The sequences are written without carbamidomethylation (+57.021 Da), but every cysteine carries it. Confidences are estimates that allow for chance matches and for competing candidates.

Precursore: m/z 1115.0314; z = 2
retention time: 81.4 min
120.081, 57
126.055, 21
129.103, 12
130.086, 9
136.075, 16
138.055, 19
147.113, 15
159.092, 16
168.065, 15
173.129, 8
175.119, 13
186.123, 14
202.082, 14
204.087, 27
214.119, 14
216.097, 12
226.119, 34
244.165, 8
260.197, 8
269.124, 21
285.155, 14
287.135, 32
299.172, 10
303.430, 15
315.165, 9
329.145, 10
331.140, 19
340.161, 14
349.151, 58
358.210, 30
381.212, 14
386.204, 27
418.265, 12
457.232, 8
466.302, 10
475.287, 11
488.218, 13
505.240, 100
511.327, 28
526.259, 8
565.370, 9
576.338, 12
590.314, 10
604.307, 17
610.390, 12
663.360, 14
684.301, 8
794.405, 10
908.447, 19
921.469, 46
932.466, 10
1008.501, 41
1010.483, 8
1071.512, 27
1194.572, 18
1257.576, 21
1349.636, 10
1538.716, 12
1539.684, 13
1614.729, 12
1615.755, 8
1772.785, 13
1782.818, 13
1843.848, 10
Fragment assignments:
* 147.113 = y1
* 260.197 = y2
* 475.287 = y4
* 590.314 = y5
* 921.469 = y8
* 1008.501 = y9
* 1194.572 = y10
* 1538.716 = y13
* 202.082 = b2
* 349.151 = b3
* 505.240 = b5
* 129.103 = y1-H2O
* 130.086 = y1-NH3
* 331.140 = b3-H2O
* 488.218 = b5-NH3
* 120.081 = imm F
* 136.075 = imm Y
* 159.092 = imm W
Proposed peptide: NSFVGWNTEWSPYADQSIK
Posterior probability: 0.90
Modified residues: none
Molecular formula: C102H141N25O32
Calculated monoisotopic mass: 2228.0174 Da
Intensity explained: 41%
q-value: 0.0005
From protein: Angiotensin-converting enzyme 2 (Ace2, Q8R0I0)
Residues: 601-619
Protein's organism: Mus musculus
Neutral mass: 2228.048 Da

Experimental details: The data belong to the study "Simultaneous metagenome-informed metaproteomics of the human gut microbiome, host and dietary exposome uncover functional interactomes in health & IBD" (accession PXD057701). Organisms in this study: Homo sapiens and Mus musculus. Digestion: trypsin. Fragmentation | HCD.